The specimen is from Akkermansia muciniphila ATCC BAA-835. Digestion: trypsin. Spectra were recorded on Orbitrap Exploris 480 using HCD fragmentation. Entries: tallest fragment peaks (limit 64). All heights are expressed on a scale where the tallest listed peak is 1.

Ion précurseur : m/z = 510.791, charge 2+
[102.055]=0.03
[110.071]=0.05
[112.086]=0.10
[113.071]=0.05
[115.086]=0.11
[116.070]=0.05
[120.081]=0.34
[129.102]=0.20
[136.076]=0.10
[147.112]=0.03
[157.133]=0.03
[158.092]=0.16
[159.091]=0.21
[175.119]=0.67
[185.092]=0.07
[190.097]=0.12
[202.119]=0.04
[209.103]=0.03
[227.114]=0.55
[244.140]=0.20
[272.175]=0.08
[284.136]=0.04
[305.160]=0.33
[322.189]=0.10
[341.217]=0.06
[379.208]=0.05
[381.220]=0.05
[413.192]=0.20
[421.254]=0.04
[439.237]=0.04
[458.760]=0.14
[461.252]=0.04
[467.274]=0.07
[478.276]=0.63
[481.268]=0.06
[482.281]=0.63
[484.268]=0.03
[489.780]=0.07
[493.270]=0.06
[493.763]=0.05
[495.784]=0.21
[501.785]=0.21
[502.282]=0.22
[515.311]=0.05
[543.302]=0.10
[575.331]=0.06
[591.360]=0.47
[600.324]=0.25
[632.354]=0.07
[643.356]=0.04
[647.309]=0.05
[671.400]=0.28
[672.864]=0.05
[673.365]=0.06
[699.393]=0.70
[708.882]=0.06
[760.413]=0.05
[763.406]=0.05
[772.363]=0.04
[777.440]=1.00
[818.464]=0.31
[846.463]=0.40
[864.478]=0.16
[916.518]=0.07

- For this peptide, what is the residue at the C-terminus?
  That is arginine (R).

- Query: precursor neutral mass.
  That works out to 1019.567 Da: (m/z − 1.00728) × 2.

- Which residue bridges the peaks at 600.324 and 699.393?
  They sit 99.069 apart, and that matches valine (V) (residue mass 99.068).

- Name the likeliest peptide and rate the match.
  SRWLGVFR
Estimated probability: 99%
Next best: none found

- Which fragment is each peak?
  y6 (777.440) | b6 (699.393) | y1 (175.119) | y4 (478.276) | b2-17 (227.114) | y5 (591.360) | b7 (846.463) | F immonium (120.081) | y2-17 (305.160) | a7 (818.464) | a6 (671.400) | b5 (600.324) | p-17^2 (502.282) | p-18^2 (501.785) | W immonium (159.091) | b3-17 (413.192) | b2 (244.140) | y1-17 (158.092) | y7-17^2 (458.760) | b4 (543.302) | R-17 immonium (112.086) | y2 (322.189) | y7^2 (467.274) | y7-17 (916.518) | y6-17 (760.413) | a4 (515.311) | y3 (421.254) | y4-17 (461.252)

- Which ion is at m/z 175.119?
  You are looking at y1 at m/z 175.119, which corresponds to the last residue (R), charge 1+.

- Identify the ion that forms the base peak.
  Assignment for m/z 777.440: y6, i.e. the last 6 residues (WLGVFR), charge 1+.